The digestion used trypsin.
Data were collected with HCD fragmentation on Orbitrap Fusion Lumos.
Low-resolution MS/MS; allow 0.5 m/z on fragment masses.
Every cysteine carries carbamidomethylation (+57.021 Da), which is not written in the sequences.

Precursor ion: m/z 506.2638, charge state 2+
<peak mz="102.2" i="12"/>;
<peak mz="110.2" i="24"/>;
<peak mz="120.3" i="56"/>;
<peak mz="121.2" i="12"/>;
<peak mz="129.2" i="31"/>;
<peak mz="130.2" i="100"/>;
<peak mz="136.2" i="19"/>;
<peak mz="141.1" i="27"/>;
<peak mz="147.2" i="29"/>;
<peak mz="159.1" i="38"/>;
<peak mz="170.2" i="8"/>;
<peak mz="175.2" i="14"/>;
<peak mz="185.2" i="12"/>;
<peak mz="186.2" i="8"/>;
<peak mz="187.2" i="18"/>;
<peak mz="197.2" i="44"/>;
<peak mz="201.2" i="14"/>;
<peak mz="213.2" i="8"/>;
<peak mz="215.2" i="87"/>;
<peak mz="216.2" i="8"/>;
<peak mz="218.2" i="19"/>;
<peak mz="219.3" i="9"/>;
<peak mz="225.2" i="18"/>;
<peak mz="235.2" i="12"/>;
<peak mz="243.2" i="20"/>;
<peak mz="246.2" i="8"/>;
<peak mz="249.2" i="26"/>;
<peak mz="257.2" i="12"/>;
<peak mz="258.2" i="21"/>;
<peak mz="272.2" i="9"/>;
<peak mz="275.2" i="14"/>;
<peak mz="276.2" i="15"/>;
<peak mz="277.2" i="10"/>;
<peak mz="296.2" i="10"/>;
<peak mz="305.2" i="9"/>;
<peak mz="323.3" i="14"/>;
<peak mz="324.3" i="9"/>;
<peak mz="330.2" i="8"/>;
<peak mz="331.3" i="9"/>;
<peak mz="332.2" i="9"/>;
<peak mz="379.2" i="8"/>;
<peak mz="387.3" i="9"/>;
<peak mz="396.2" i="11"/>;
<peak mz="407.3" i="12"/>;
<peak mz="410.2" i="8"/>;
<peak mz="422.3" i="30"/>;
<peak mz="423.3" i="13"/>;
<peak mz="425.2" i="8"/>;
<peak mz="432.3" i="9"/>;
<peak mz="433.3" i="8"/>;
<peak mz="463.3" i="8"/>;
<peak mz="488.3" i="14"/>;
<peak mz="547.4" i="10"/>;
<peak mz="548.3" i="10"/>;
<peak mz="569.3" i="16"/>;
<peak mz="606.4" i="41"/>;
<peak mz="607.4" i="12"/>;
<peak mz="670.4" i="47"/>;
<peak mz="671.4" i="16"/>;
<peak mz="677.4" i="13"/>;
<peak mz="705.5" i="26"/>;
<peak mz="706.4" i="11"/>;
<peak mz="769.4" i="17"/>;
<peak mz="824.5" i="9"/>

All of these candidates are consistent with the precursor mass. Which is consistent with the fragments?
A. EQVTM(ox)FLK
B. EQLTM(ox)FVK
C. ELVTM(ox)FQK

It is C, ELVTM(ox)FQK.

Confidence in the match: confident, 99%
Assigned peaks: [(130.2, "y1-17"), (215.2, "a2"), (120.3, "imm. F"), (670.4, "y5"), (129.2, "y1-18"), (422.3, "y3"), (147.2, "y1"), (258.2, "y2-17"), (243.2, "b2"), (225.2, "b2-18"), (769.4, "y6"), (671.4, "y5 isotope"), (569.3, "y4"), (275.2, "y2"), (257.2, "y2-18"), (425.2, "b4-18")]